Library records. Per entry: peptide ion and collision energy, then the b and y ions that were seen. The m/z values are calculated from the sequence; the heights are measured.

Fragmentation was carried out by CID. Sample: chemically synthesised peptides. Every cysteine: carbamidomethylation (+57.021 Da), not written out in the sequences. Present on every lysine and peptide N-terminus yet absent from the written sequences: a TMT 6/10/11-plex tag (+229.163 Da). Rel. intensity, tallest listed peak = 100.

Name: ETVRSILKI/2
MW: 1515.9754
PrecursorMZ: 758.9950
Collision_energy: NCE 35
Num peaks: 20
358.219 3 b4^2
359.213 7 b1
401.784 2 y5^2
458.277 5 b6^2
460.260 4 b2
479.834 2 y6^2
489.360 17 y2
514.819 7 b7^2
529.368 11 y7^2
559.329 5 b3
579.892 48 y8^2
602.444 18 y3
693.448 100 b8^2
715.528 20 y4
802.560 19 y5
915.546 4 b6
958.661 3 y6
1028.630 11 b7
1057.729 3 y7
1158.777 5 y8

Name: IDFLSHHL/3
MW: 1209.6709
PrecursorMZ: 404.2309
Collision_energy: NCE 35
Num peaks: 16
132.102 2 y1
203.614 2 y3^2
247.130 11 y4^2
269.161 23 y2
303.672 14 y5^2
343.254 2 b1
377.206 51 y6^2
406.220 1 y3
458.281 64 b2
471.766 2 b6^2
493.252 100 y4
540.295 32 b7^2
605.350 95 b3
606.336 39 y5
718.434 9 b4
942.525 2 b6

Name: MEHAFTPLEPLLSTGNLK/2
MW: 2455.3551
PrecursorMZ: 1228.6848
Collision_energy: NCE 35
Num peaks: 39
361.211 4 b1
376.276 5 y1
489.360 6 y2
490.253 22 b2
586.366 2 y9^2
603.403 4 y3
627.312 33 b3
643.326 1 b9^2
660.424 15 y4
698.349 46 b4
748.394 1 b11^2
761.472 15 y5
845.418 51 b5
848.504 32 y6
898.976 2 b14^2
927.487 3 b15^2
946.465 50 b6
961.588 16 y7
984.062 2 y16^2
984.509 4 b16^2
1041.051 2 b17^2
1043.518 2 b7
1048.583 3 y17^2
1074.672 3 y8
1156.602 18 b8
1171.725 100 y9
1285.645 56 b9
1300.767 17 y10
1413.851 3 y11
1495.782 6 b11
1510.904 98 y12
1608.866 11 b12
1611.952 34 y13
1695.898 2 b13
1759.020 22 y14
1830.057 11 y15
1853.967 1 b15
1967.116 6 y16
1968.010 7 b16

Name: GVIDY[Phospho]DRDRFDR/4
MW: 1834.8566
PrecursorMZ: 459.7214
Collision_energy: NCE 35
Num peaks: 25
175.119 7 y1
287.192 4 b1
288.819 43 y6^3
290.146 2 y2
297.161 17 y4^2
327.162 6 y7^3
354.675 4 y5^2
386.260 31 b2
408.172 100 y8^3
432.725 2 y6^2
437.214 5 y3
446.514 6 y9^3
467.224 3 b9^3
484.209 4 y10^3
499.344 6 b3
516.247 2 b10^3
554.589 22 b11^3
564.768 3 b7^2
593.315 2 y4
611.754 9 y8^2
614.371 32 b4
622.281 13 b8^2
669.267 18 y9^2
725.809 2 y10^2
972.428 5 b6

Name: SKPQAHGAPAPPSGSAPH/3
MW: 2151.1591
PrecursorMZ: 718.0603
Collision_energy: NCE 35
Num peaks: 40
234.614 10 y5^2
253.130 13 y2
324.167 1 y3
375.182 1 y8^2
450.289 4 b4^2
459.227 1 y10^2
468.220 2 y5
485.808 3 b5^2
523.257 2 y12^2
554.337 16 b6^2
555.252 3 y6
582.848 17 b7^2
591.786 3 y13^2
618.367 75 b8^2
652.305 5 y7
666.893 6 b9^2
674.460 12 b2
691.334 8 y15^2
702.412 53 b10^2
739.860 2 y16^2
749.358 20 y8
750.938 9 b11^2
799.464 1 b12^2
820.395 1 y9
842.980 2 b13^2
871.491 4 b14^2
899.571 5 b4
915.007 11 b15^2
917.448 23 y10
918.489 11 y17^2
950.526 100 b16^2
970.609 4 b5
988.485 3 y11
999.052 7 b17^2
1045.506 7 y12
1107.667 2 b6
1164.689 1 b7
1182.565 3 y13
1235.726 4 b8
1403.816 5 b10

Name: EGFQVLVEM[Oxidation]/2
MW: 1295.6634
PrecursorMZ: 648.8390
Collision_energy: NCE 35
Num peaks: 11
295.096 29 y2
394.164 22 y3
507.248 15 y4
563.303 3 b3
606.317 6 y5
691.361 6 b4
734.375 1 y6
790.430 25 b5
903.514 47 b6
1002.582 100 b7
1131.625 31 b8

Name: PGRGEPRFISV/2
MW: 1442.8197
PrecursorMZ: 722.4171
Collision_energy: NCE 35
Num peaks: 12
384.244 12 b2
452.748 4 y8^2
490.285 38 b7^2
540.346 8 b3
563.820 15 b8^2
597.367 77 b4
620.362 62 b9^2
621.372 19 y5
663.878 58 b10^2
718.425 69 y6
726.410 100 b5
1060.590 27 y9